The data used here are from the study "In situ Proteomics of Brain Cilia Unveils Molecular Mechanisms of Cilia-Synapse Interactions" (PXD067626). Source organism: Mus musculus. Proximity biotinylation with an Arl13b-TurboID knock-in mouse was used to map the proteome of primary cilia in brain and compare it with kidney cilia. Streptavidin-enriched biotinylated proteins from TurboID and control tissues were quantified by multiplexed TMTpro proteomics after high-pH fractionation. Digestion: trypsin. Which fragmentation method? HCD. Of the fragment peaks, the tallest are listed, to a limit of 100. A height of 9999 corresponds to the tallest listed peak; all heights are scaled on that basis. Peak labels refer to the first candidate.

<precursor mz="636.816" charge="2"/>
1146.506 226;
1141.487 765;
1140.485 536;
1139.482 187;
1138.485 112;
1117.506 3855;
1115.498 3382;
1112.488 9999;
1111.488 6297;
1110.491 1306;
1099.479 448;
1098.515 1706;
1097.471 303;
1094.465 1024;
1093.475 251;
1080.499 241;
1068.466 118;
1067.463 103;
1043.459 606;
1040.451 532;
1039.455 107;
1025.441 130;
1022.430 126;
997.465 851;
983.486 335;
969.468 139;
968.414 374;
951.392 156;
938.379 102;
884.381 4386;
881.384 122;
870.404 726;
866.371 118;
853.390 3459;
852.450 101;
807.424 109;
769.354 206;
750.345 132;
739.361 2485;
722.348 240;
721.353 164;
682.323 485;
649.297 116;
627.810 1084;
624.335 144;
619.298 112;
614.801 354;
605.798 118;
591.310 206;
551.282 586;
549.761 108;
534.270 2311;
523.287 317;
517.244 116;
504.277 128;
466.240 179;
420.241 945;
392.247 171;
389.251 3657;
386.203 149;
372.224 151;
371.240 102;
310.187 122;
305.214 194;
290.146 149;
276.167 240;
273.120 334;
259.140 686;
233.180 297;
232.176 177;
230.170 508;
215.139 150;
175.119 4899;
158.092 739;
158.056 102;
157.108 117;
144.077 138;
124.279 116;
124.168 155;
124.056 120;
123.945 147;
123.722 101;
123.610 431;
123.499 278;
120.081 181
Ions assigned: 157.11 (y1-H2O), 158.09 (y1-NH3), 175.12 (y1), 259.14 (y2-NH3), 276.17 (y2), 305.21 (intact tag), 371.24 (y3-H2O), 372.22 (y3-NH3), 389.25 (y3), 392.25 (a1), 420.24 (b1), 504.28 (y4), 523.29 (a2), 551.28 (b2), 591.31 (y5), 627.81 (prec-H2O^2), 682.32 (b3), 722.35 (y6), 769.35 (b4), 853.39 (y7), 866.37 (b5-H2O), 884.38 (b5), 969.47 (a6), 997.47 (b6), 1080.50 (b7-H2O), 1098.52 (b7)
Best match: [TMTpro]-DMMSDLTR
Estimated confidence: near certain, 99%
Not ruled out: none found
Modified residues: a TMTpro tag on the N-terminus | Share of listed intensity explained: 38% | Backbone bonds with an ion: 7 of 7 | Taxon: Mus musculus | Precursor neutral mass: 1271.617 Da | Stretches of unproven order: none